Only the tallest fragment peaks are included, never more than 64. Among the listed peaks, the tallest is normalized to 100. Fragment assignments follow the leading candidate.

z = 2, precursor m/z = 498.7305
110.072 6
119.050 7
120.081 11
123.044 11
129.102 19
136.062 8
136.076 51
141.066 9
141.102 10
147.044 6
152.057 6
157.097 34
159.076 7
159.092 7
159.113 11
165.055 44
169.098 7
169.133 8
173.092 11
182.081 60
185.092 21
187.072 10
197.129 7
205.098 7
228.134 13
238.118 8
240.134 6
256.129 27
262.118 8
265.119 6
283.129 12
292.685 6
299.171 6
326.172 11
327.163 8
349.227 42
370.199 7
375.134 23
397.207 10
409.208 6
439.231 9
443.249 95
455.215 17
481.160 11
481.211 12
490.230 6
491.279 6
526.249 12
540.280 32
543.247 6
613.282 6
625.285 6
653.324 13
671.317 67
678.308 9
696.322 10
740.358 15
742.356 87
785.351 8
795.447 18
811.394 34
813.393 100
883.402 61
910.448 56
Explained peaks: 182.081 (y1), 283.129 (y2), 169.098 (b2), 397.207 (b4), 526.249 (b5), 613.282 (b6), 265.119 (y2-18), 696.322 (b7-18), 141.102 (a2), 136.076 (imm(Y))
Proposed peptides: {"APVEESTTY": "high, 90%"}
Theoretical neutral mass: 995.4448 Da; Matched intensity: 15%; Bonds covered: 6 of 8; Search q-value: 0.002; Order taken from the database: A1-P2, V3-E4

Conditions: The analysed material came from Homo sapiens. Recorded for this sample: material: primary tumor tissue (sigmoid colon); clinical group: colon adenocarcinoma; extract: HLA class I peptides (W6/32 immunoprecipitation). Protease: none. Acquisition instrument: Orbitrap Ascend.